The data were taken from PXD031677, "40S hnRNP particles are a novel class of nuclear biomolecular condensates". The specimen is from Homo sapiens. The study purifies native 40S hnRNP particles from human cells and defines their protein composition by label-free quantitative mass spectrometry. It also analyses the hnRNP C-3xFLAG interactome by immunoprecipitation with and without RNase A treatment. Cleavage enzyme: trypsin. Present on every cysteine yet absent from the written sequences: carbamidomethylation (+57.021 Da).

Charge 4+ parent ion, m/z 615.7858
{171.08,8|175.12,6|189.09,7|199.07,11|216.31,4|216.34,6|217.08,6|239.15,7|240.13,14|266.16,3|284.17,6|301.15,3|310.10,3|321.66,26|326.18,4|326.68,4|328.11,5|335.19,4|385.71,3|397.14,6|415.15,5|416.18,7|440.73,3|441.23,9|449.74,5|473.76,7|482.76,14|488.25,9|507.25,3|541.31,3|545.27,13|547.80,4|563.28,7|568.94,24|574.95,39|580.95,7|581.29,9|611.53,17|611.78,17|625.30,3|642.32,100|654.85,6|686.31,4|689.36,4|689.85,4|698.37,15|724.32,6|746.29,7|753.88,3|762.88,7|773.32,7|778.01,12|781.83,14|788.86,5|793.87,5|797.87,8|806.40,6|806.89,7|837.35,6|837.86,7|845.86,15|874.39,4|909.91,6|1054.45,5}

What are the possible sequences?
KGDDGSGEKSKDQDDQKPGPSER
Est. probability: 99%

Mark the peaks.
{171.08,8 ?|175.12,6 y_1|189.09,7 internal SE-CO|199.07,11 internal SE-H2O|216.31,4 ?|216.34,6 ?|217.08,6 internal SE|239.15,7 ?|240.13,14 ?|266.16,3 ?|284.17,6 ?|301.15,3 b_3|310.10,3 ?|321.66,26 y_6^2+|326.18,4 ?|326.68,4 ?|328.11,5 ?|335.19,4 ?|385.71,3 y_7^2+|397.14,6 ?|415.15,5 ?|416.18,7 b_4|440.73,3 y_8-H2O^2+|441.23,9 y_8-NH3^2+|449.74,5 y_8^2+|473.76,7 ?|482.76,14 ?|488.25,9 y_4|507.25,3 y_9^2+|541.31,3 ?|545.27,13 y_5|547.80,4 ?|563.28,7 ?|568.94,24 ?|574.95,39 ?|580.95,7 ?|581.29,9 ?|611.53,17 p-NH3^4+|611.78,17 p-NH3^4+ isotope|625.30,3 y_6-NH3|642.32,100 y_6|654.85,6 ?|686.31,4 y_12^2+|689.36,4 ?|689.85,4 ?|698.37,15 ?|724.32,6 b_14^2+|746.29,7 b_8|753.88,3 ?|762.88,7 ?|773.32,7 b_15-NH3^2+|778.01,12 y_22^3+|781.83,14 b_15^2+|788.86,5 ?|793.87,5 y_14^2+|797.87,8 ?|806.40,6 ?|806.89,7 ?|837.35,6 b_16-NH3^2+|837.86,7 b_16-NH3^2+ isotope|845.86,15 b_16^2+|874.39,4 b_9|909.91,6 b_17^2+|1054.45,5 ?}